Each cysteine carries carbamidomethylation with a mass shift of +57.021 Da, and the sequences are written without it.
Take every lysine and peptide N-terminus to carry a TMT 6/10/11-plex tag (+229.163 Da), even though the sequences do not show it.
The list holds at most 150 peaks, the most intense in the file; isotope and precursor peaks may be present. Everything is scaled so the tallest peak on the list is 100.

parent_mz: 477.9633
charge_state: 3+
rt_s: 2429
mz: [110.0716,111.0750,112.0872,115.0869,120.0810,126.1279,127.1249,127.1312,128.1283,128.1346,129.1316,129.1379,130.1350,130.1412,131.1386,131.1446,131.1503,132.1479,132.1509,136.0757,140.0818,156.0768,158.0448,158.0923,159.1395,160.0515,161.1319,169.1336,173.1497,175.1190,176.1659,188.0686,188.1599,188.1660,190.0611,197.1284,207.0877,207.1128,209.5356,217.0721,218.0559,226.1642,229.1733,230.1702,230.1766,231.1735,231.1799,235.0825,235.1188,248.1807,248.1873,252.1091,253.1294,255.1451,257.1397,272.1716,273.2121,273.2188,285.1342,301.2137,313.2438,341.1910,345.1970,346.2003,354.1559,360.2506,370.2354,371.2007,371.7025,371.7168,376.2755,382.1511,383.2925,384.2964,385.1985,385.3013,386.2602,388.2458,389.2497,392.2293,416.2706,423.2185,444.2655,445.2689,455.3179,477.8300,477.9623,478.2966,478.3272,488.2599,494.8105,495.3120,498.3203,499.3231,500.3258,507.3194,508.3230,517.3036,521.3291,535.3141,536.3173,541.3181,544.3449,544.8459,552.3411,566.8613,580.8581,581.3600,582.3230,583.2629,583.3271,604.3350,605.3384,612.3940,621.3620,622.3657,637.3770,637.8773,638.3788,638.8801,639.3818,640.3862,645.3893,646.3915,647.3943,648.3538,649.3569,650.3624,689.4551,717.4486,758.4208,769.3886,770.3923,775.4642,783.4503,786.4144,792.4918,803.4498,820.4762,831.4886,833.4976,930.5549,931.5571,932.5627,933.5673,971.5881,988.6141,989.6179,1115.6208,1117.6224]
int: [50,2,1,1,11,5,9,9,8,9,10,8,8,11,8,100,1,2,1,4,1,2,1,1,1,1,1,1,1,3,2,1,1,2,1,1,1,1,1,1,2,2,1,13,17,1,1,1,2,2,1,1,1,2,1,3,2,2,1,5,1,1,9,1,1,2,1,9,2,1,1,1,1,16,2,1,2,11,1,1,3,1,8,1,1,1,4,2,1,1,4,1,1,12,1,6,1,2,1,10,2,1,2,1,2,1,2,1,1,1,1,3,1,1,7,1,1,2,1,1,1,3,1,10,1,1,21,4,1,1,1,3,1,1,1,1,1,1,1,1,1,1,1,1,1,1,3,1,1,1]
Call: DVPVYKPR
Certainty: near certain, 99%
PTMs: only the fixed ones
Calculated mass: 1430.8651 Da
Matched intensity: 48%
Protein: Choline dehydrogenase, mitochondrial (CHDH, Q8NE62)
Residues: 581-588
Protein's organism: Homo sapiens
Precursor neutral mass: 1430.868 Da
Residues the ladder does not order: none
Peak identities:
y1	175.1190
y2	272.1716
y4	792.4918
y6	988.6141
y6(2+)	494.8105
y7(2+)	544.3449
b1	345.1970
b2	444.2655
b3	541.3181
b4	640.3862
b5	803.4498
b6(2+)	580.8581
y1-NH3	158.0923
y2-NH3	255.1451
y4-NH3	775.4642
y6-NH3	971.5881
a2	416.2706
a4	612.3940
p(3+)	477.9623
imm(R-NH3)	112.0872
imm(Y)	136.0757
whole tag	230.1702
reporter ion	126.1279
reporter ion	127.1249
reporter ion	127.1312
reporter ion	128.1283
reporter ion	128.1346
reporter ion	129.1316
reporter ion	129.1379
reporter ion	130.1350
reporter ion	130.1412
reporter ion	131.1386
reporter ion	131.1446
reporter ion	131.1503
reporter ion M+1	132.1479
whole tag M+1	231.1735
b1 M+1	346.2003
b2 M+1	445.2689
p(3+) M+1	478.2966
y6(2+) M+1	495.3120
y7(2+) M+1	544.8459
b6(2+) M+1	581.3600
y6 M+1	989.6179

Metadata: Origin (species): Homo sapiens. Digestion of the proteins employed trypsin. Mass spectrometer: Q Exactive HF. Fragmentation method: HCD.